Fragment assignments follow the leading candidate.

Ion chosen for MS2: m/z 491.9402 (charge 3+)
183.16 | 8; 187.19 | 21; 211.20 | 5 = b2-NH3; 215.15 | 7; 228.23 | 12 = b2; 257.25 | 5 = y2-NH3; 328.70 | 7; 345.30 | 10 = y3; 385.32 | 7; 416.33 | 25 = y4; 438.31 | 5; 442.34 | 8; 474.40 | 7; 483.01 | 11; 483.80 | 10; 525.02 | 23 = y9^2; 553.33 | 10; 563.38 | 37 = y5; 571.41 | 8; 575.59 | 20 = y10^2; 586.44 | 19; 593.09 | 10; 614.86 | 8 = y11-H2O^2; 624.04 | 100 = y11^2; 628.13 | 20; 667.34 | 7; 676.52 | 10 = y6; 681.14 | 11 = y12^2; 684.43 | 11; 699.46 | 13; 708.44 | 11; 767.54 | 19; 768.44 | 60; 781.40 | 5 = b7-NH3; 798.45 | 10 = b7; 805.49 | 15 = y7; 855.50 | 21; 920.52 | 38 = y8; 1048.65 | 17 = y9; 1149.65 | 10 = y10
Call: LNPTKDEIFAAVR - confident
Modified residues: none
Molecular formula: C66H108N18O20
Explained intensity: 55%
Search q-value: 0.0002
Residues the ladder does not order: A11-R13

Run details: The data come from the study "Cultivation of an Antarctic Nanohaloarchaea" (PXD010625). Sample details: run type: fraction series; organism: Candidatus Nanohaloarchaeum antarcticus with Halorubrum lacusprofundi (enrichment co-culture); material: cells (whole cell protein extract); extract: SDS-PAGE gel slice, in-gel trypsin digest; fraction: gel slice 52-95 kDa. Enzymatic digestion was performed using trypsin. Measurements were performed with Orbitrap Fusion Lumos as the instrument. Fragments were measured at unit resolution, so match them within 0.5 m/z.